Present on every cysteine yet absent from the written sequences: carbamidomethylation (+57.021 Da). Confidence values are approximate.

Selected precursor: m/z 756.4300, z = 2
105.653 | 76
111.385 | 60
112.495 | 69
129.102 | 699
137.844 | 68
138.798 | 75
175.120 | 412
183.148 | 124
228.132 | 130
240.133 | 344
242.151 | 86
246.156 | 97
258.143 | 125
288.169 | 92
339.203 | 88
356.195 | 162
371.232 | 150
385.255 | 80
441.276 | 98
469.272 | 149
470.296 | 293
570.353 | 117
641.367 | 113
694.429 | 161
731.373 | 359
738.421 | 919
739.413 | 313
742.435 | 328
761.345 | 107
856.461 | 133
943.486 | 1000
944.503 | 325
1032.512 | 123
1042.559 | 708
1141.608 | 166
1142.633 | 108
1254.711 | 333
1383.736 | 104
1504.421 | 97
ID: KEIVVSNTAGGAPLR - 99%
Modified residues: none
Intensity explained: 47%
Bond coverage: 10 of 14
Source protein: Protein transport protein SEC24 (SEC24, P40482)
Residues: 688-702
Protein's organism: Saccharomyces cerevisiae
Fragment matches: 943.486 [y10] | 1042.559 [y11] | 175.120 [y1] | 240.133 [b2-H2O] | 1254.711 [y13] | 742.435 [y8] | 470.296 [b4] | 371.232 [b3] | 856.461 [y9] | 258.143 [b2] | 641.367 [y7] | 1383.736 [y14] | 339.203 [internal-GAPL] | 385.255 [y3]

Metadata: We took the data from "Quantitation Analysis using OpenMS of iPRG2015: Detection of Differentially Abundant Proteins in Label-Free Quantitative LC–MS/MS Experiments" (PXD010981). Sample from Saccharomyces cerevisiae. Benchmark study testing how statistical analysis affects the detection of differentially abundant proteins in label-free LC-MS/MS. Four samples with a constant yeast tryptic digest background were spiked with six proteins at different known amounts, and each sample was analysed in three acquisitions. This project holds the OpenMS analysis exported to mzTab. Proteins were cut into peptides with trypsin. Instrument: Q Exactive; fragmentation: HCD.